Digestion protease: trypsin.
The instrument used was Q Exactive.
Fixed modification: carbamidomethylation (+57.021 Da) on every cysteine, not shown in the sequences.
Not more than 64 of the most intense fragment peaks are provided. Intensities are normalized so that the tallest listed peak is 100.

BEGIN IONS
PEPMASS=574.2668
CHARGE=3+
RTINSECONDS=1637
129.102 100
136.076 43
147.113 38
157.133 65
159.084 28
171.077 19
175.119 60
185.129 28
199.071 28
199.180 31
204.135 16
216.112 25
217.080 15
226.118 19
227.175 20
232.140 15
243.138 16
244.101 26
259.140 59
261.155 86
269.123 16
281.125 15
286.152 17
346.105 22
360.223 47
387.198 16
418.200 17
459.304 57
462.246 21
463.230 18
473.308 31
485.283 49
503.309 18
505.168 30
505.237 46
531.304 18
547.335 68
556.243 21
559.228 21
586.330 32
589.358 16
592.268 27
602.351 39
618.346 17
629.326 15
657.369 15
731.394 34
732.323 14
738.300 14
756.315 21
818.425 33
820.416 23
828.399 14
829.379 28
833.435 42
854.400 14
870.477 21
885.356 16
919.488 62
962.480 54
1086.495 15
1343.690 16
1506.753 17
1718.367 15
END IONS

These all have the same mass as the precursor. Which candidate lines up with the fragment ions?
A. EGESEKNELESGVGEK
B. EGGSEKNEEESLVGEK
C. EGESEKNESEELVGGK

It is C, EGESEKNESEELVGGK. Tally of matched b and y ions: 2 for A, 1 for B and 8 for C.

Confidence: 0.99
Peaks accounted for: y1-H2O = 129.102 | y3 = 261.155 | y4 = 360.223 | y6 = 602.351 | y1 = 147.113 | y7 = 731.394 | y8 = 818.425 | y5 = 473.308 | b7-H2O = 756.315 | b8-H2O = 885.356 | y2 = 204.135